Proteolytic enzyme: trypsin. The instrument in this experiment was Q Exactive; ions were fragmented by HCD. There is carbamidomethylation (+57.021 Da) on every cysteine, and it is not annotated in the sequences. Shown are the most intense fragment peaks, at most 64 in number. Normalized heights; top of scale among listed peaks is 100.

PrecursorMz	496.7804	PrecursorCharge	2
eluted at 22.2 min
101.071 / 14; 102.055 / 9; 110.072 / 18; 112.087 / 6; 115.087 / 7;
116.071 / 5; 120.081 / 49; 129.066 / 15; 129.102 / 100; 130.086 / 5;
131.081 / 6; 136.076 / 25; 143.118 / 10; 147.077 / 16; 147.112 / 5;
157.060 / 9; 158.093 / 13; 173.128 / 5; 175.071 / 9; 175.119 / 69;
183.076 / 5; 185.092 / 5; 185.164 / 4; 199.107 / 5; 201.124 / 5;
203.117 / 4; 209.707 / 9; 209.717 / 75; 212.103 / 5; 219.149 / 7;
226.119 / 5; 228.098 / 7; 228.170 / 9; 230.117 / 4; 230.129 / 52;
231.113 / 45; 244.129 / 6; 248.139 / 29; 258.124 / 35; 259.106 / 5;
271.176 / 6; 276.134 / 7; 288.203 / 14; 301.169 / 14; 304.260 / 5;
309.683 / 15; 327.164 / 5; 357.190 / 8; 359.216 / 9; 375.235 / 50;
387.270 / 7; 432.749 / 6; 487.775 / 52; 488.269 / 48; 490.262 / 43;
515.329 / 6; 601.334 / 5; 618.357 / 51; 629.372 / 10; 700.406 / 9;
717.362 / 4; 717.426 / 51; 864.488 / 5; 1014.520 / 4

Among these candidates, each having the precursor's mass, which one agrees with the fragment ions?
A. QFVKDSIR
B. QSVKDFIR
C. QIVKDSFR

A.

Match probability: 99%
Peaks accounted for: 175.119 (y1), 288.203 (y2), 375.235 (y3), 490.262 (y4), 618.357 (y5), 309.683 (y5++), 717.426 (y6), 359.216 (y6++), 864.488 (y7), 432.749 (y7++), 276.134 (b2), 158.093 (y1-NH3), 271.176 (y2-NH3), 601.334 (y5-NH3), 301.169 (y5-NH3++), 700.406 (y6-NH3), 258.124 (b2-H2O), 259.106 (b2-NH3), 357.190 (b3-H2O), 101.071 (a1), 248.139 (a2), 487.775 (precursor-H2O++), 488.269 (precursor-NH3++), 173.128 (int(SI-CO)), 201.124 (int(SI)), 228.170 (int(VK)), 244.129 (int(KD)), 112.087 (imm(R-NH3)), 120.081 (imm(F))